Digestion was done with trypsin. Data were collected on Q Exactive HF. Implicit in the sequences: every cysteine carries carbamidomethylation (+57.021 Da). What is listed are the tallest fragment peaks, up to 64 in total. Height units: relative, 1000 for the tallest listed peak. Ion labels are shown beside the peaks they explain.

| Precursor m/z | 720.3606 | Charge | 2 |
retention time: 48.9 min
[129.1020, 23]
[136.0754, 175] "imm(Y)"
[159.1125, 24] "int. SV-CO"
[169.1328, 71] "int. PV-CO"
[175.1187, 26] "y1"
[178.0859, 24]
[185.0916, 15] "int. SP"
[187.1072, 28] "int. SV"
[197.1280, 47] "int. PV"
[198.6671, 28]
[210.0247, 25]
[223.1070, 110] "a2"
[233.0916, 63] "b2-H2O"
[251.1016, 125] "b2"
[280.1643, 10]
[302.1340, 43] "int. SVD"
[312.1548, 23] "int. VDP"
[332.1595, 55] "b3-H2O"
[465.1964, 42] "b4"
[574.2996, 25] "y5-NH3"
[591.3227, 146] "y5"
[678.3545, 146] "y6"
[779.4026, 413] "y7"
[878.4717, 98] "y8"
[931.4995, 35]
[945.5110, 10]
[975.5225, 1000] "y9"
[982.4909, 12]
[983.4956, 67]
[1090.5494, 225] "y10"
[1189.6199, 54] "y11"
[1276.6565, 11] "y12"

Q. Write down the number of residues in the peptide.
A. It contains 13 residues.

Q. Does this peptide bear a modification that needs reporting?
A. Negative.

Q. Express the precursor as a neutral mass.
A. It comes to 1438.707 Da, via (m/z − 1.00728) × 2.

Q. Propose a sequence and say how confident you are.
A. {"YSVDPVTSPATFR": 0.99}

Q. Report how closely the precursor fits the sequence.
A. Calculated m/z 720.3619 implies an error of -1.8 ppm.